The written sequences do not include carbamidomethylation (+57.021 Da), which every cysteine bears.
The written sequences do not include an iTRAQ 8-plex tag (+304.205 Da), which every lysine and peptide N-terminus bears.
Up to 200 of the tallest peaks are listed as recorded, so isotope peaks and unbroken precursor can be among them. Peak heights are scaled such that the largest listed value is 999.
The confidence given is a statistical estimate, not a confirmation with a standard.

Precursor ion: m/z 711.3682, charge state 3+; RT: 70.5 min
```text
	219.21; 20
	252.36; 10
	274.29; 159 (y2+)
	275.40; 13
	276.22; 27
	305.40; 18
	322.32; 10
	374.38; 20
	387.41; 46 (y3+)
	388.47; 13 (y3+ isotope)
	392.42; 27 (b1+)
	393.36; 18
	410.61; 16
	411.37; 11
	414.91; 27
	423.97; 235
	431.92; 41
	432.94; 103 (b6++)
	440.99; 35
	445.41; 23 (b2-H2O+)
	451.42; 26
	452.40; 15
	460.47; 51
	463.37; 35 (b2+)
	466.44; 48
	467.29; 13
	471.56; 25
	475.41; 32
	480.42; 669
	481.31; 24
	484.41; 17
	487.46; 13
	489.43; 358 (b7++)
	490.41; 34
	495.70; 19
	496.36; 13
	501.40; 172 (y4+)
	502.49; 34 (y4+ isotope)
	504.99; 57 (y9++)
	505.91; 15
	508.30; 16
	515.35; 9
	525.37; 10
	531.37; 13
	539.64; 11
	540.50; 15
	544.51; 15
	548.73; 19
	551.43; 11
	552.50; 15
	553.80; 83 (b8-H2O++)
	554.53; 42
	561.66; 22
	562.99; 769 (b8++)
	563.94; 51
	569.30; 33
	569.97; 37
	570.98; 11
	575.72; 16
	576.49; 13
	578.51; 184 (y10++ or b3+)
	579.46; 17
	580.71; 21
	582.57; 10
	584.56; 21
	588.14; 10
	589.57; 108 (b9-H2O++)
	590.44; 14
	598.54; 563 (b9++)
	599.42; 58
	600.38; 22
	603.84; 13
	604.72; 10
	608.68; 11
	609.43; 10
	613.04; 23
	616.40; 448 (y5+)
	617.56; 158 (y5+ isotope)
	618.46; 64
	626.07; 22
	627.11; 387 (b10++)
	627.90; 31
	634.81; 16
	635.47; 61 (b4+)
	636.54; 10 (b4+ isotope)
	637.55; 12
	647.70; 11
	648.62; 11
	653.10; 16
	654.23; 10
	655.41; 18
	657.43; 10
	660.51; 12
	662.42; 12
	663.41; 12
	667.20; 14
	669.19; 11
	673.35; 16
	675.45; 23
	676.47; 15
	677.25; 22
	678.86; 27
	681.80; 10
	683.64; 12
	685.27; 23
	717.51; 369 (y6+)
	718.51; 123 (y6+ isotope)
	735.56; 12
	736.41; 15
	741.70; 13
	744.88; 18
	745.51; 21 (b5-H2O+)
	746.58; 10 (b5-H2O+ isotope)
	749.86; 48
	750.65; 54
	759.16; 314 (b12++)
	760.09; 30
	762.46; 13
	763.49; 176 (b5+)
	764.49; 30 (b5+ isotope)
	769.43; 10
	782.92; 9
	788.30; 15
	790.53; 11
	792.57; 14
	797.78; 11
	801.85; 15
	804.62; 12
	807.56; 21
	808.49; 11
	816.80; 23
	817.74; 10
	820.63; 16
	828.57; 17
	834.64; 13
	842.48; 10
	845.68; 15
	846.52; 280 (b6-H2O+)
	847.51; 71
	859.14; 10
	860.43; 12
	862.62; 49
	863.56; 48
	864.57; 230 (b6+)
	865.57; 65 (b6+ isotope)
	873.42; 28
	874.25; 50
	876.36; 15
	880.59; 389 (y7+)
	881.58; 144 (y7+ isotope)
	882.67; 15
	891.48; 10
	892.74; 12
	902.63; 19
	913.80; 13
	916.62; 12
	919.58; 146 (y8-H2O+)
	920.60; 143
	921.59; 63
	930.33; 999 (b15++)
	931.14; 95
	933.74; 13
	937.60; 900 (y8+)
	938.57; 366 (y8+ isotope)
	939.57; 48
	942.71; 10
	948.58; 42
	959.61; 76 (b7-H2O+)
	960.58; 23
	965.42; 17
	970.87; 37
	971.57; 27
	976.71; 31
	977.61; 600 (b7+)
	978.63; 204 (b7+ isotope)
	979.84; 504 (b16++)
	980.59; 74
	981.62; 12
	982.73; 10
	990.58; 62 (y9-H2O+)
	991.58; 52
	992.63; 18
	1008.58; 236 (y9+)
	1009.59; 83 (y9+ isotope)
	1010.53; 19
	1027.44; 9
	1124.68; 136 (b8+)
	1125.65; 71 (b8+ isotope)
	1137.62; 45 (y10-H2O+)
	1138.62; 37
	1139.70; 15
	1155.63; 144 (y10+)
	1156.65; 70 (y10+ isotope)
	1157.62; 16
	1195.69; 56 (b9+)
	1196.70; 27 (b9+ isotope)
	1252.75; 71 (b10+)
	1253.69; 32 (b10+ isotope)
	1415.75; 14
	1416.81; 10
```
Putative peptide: SADGQTLFAGYTDNLVR
How sure: 99%
Modifications: only the fixed ones; Molecular formula: C86[13C]7H146N25[15N]O31; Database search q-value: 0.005; Precursor neutral mass: 2131.083 Da; Specificity: one end was not made by the enzyme; Residues whose order the peaks leave open: D3-G4

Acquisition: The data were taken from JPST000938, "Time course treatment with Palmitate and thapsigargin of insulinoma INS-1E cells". Sample: Rattus rattus. The sample: material: INS-1E insulinoma cells; strain: INS-1E. Cleavage enzyme: trypsin. Acquisition: CID on LTQ Orbitrap Velos. MS2 resolution: low (0.5 m/z tolerance).